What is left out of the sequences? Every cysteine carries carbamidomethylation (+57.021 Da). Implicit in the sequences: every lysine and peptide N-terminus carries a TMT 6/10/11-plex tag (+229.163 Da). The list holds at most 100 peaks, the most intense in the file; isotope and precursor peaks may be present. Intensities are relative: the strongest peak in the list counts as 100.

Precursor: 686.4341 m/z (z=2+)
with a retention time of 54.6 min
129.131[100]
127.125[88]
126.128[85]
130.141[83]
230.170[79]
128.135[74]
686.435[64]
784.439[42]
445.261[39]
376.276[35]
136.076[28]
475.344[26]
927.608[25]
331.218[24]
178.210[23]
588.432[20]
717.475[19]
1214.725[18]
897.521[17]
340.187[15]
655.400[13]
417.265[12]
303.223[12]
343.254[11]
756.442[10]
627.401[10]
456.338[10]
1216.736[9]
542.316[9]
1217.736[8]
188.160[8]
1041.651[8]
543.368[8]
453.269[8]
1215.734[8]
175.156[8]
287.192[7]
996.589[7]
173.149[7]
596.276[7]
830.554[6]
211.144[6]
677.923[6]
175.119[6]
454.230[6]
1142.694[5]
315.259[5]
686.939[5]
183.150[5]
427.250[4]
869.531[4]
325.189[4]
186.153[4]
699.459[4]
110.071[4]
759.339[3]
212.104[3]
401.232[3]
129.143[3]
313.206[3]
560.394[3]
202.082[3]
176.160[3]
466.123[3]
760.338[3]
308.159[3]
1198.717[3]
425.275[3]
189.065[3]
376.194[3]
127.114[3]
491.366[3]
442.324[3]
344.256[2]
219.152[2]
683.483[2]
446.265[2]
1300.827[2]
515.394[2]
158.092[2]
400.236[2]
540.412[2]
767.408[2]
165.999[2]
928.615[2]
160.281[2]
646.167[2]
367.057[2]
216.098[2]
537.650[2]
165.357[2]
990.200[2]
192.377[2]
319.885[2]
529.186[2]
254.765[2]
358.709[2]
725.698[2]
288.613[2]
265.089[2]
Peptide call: TNPLEIVK
Estimated confidence: confident, 99%
Mods: only the fixed ones; Formula: C57[13C]8H112N12[15N]2O17; Theoretical neutral mass: 1370.8539 Da; Precursor mass error: -0.2 ppm; Share of listed intensity explained: 78%; Bond coverage: 7 of 7; Cleavage: one end was not made by the enzyme; Stretches of unproven order: none
Fragment matches:
126.128  reporter
127.125  reporter
128.135  reporter
129.131  reporter
129.143  reporter
130.141  reporter
183.150  PL-CO internal
211.144  PL internal
212.104  NP internal
230.170  intact tag
303.223  a1
325.189  NPL internal
331.218  b1
340.187  PLE internal
376.276  y1
417.265  a2
427.250  b2-H2O
445.261  b2
446.265  b2 iso1
453.269  PLEI internal
454.230  NPLE internal
475.344  y2
542.316  b3
588.432  y3
627.401  a4
655.400  b4
677.923  p-NH3 2+
686.435  p 2+
686.939  p 2+ iso1
699.459  y4-H2O
717.475  y4
756.442  a5
767.408  b5-NH3
784.439  b5
830.554  y5
869.531  a6
897.521  b6
927.608  y6
928.615  y6 iso1
996.589  b7
1041.651  y7

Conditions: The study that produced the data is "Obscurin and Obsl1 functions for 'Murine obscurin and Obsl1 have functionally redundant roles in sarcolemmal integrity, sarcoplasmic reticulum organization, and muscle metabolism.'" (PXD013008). The origin of the sample is Mus musculus. Sample details: run type: fraction series; material: tibialis anterior muscle. The peptides result from digestion with trypsin. Fragmentation by HCD; spectra measured on LTQ Orbitrap Elite.